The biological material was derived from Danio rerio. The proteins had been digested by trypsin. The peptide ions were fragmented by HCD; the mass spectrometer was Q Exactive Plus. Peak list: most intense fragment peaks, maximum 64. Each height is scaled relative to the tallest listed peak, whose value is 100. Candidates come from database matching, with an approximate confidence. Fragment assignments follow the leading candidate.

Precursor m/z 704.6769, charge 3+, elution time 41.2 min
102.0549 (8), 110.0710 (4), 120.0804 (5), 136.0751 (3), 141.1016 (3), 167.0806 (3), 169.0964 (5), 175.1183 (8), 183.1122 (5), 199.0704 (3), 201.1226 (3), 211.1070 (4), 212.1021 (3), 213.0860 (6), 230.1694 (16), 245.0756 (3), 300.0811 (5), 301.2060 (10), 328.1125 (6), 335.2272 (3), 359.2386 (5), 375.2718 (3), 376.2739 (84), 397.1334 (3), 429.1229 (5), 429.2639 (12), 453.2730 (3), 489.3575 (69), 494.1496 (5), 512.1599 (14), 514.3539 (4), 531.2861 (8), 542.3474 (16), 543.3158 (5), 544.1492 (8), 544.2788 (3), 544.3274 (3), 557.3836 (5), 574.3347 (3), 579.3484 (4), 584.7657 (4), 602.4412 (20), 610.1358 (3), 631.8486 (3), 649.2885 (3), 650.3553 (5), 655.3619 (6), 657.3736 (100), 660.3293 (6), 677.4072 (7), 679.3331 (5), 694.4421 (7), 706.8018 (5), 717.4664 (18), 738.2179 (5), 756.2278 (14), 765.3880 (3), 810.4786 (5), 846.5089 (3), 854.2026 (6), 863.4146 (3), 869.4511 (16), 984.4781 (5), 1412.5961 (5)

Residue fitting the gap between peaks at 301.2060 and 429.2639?
With a residue mass of 128.0586, glutamine (Q) matches the gap of 128.0579.

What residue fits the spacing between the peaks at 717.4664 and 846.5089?
Measured gap 129.0425 versus residue mass 129.0426: a match to glutamate (E).

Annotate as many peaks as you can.
376.2739 is y1 +K[TMT6plex]; 489.3575 is y2 +L; 602.4412 is y3 +L; 717.4664 is y4 +D; 359.2386 is y4²⁺; 846.5089 is y5 +E; 301.2060 is b1 +[TMT6plex]-A; 429.2639 is b2 +Q; 542.3474 is b3 +L; 657.3736 is b4 +D; 869.4511 is b6 +PD; 984.4781 is b7 +D; 679.3331 is y10-H3PO4²⁺; 1412.5961 is b11-H3PO4; 514.3539 is a3; 213.0860 is internal DP; 245.0756 is internal DE; 328.1125 is internal DPD; 610.1358 is internal PDDS[Phospho]D; 102.0549 is imm. E; 230.1694 is intact tag

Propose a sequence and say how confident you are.
[TMT6plex]-AQLDPDDS[Phospho]DEDLLK[TMT6plex]
Est. probability: 0.99

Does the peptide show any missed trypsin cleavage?
No.

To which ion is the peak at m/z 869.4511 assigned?
The m/z 869.4511 peak is b6, meaning the first 6 residues (AQLDPD), charge 1+.

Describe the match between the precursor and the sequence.
Calc. m/z 704.6765, error +0.6 ppm.